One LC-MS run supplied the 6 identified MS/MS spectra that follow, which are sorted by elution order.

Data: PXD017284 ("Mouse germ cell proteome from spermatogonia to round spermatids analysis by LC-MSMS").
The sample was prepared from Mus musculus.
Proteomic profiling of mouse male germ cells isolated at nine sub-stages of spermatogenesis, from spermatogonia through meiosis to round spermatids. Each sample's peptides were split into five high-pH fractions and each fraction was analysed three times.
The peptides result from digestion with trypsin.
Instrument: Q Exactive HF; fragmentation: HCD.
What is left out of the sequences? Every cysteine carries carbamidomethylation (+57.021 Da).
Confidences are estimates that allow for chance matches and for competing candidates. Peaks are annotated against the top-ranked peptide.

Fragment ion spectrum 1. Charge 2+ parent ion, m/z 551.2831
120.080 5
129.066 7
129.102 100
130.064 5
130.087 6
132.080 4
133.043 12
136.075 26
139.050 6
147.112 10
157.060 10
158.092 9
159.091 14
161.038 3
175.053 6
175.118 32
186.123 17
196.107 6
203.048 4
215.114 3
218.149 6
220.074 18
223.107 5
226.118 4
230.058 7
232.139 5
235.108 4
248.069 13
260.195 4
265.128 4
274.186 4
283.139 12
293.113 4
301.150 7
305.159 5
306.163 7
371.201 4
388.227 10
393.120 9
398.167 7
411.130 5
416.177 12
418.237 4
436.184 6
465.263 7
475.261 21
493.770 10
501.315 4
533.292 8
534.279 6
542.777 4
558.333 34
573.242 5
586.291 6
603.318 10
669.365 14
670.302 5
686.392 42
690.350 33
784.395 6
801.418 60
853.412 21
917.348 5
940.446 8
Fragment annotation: 175.118 y1, 274.186 y2, 388.227 y3, 501.315 y4, 558.333 y5, 686.392 y6, 801.418 y7, 465.263 y8^2, 493.770 y9^2, 301.150 b3, 416.177 b4, 158.092 y1-NH3, 371.201 y3-NH3, 669.365 y6-NH3, 784.395 y7-NH3, 283.139 b3-H2O, 398.167 b4-H2O, 542.777 precursor-NH3^2
Proposed peptide: DGKDQGINVR
Reliability: 99%
Close rivals: -
Modifications: none
Intensity explained: 37%
Bonds covered: 9 of 9
Protein's organism: Mus musculus

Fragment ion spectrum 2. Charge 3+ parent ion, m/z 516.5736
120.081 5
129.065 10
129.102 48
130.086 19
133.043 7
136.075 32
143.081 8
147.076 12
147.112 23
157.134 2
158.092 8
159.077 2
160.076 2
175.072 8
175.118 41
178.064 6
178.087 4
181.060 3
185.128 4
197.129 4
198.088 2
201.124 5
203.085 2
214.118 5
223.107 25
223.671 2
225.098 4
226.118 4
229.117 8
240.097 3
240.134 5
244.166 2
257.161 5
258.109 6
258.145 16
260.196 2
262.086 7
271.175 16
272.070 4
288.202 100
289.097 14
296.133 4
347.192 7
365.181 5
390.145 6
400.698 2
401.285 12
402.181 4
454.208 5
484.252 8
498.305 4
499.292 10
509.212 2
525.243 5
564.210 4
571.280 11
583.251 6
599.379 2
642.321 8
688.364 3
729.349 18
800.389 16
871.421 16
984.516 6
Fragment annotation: 147.112 y1, 347.192 y3, 484.252 y4, 571.280 y5, 642.321 y6, 729.349 y7, 365.181 y7^2, 800.389 y8, 400.698 y8^2, 871.421 y9, 984.516 y10, 175.072 b2, 564.210 b5, 129.102 y1-H2O, 130.086 y1-NH3, 258.145 y2-H2O, 258.109 b3-H2O, 147.076 a2, 296.133 int ASH, 390.145 int TCQ, 402.181 int CQL, 133.043 C(cam) immonium
Proposed peptide: SSTCQLAASASHAEK
Reliability: 99%
Close rivals: -
Modifications: only the fixed ones
Intensity explained: 39%
Bonds covered: 10 of 14

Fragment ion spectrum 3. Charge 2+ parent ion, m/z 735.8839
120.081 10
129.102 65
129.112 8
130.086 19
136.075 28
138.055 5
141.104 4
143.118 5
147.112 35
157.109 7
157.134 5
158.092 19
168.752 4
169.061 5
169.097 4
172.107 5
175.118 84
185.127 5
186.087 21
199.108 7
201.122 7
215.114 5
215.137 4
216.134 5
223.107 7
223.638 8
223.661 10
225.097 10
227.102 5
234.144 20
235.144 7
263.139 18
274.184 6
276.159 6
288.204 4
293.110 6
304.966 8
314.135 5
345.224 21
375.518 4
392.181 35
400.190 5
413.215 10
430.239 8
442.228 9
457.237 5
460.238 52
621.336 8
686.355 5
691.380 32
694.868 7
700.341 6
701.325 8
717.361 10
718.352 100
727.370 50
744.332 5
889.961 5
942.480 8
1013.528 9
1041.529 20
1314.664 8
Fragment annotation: 175.118 y1, 430.239 y4, 1314.664 y13, 400.190 b3, 744.332 b7, 1041.529 b10, 157.109 y1-H2O, 158.092 y1-NH3, 413.215 y4-NH3, 129.112 a1, 1013.528 a10, 727.370 precursor-NH3^2
Proposed peptide: RNEESGAVVVPGTR
Reliability: 90%
Close rivals: -
Modifications: none
Intensity explained: 25%
Bonds covered: 5 of 13
Protein's organism: Mus musculus

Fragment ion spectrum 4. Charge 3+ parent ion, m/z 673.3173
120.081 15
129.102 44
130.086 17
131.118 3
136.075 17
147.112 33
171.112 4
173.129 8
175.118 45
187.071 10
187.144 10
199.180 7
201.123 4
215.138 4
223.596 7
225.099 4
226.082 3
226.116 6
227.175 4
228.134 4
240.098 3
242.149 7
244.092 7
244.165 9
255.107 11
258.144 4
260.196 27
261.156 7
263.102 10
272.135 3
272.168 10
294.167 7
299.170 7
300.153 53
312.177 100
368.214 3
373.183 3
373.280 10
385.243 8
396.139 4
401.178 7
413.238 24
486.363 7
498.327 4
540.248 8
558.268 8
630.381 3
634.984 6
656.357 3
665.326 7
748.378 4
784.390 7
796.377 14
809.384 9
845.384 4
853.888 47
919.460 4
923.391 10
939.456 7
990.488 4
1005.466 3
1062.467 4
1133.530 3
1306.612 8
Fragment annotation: 175.118 y1, 312.177 y2, 939.456 y8, 809.384 y13^2, 272.135 b2, 401.178 b3, 923.391 b7, 540.248 b8^2, 796.377 b13^2, 853.888 b14^2, 294.167 y2-H2O, 255.107 b2-NH3, 1062.467 b8-NH3, 845.384 b14-NH3^2, 373.183 a3, 187.144 int IT-CO, 215.138 int IT, 228.134 int NI, 263.102 int FD, 120.081 F immonium, 136.075 Y immonium
Proposed peptide: DREPYFDRPSNITDHR
Reliability: 90%
Close rivals: -
Modifications: none
Intensity explained: 46%
Bonds covered: 7 of 15
Protein's organism: Mus musculus

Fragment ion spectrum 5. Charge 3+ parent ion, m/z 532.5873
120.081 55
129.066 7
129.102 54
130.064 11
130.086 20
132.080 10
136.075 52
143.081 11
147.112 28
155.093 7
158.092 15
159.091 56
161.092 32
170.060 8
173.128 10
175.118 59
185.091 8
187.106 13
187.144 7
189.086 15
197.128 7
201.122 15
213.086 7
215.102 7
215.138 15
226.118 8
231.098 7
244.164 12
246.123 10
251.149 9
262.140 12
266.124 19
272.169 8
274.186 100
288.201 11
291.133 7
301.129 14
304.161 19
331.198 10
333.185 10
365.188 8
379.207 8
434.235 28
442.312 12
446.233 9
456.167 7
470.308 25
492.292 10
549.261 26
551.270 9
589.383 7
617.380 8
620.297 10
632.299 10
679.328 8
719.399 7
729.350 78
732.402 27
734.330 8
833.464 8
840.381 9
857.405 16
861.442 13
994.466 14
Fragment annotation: 175.118 y1, 274.186 y2, 446.233 y4, 632.299 y6, 729.350 y7, 857.405 y8, 994.466 y9, 189.086 b2, 158.092 y1-NH3, 840.381 y8-NH3, 161.092 a2, 379.207 int IHQ, 456.167 int PGEGD, 551.270 int WNIH, 159.091 W immonium
Proposed peptide: TSWNIHQPGEGDVR
Reliability: 99%
Close rivals: -
Modifications: none
Intensity explained: 38%
Bonds covered: 8 of 13

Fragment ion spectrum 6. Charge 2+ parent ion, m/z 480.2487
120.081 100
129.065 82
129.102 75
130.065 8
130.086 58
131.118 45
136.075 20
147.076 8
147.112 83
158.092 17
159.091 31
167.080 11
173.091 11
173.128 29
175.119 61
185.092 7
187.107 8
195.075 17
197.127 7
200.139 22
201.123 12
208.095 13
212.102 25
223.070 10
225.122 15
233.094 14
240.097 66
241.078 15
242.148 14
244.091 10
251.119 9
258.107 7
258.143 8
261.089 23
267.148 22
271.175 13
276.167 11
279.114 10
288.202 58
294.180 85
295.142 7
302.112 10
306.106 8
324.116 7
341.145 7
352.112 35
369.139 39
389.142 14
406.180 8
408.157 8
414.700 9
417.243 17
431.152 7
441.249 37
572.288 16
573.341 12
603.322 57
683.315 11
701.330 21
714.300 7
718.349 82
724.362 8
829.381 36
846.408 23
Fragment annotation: 175.119 y1, 288.202 y2, 417.243 y3, 603.322 y4, 718.349 y5, 846.408 y6, 242.148 b2, 158.092 y1-NH3, 271.175 y2-NH3, 829.381 y6-NH3, 414.700 y6-H2O^2, 225.122 b2-NH3, 431.152 int DWE, 159.091 W immonium
Proposed peptide: LQDWELR
Reliability: 99%
Close rivals: -
Modifications: none
Intensity explained: 27%
Bonds covered: 6 of 6
Protein's organism: Mus musculus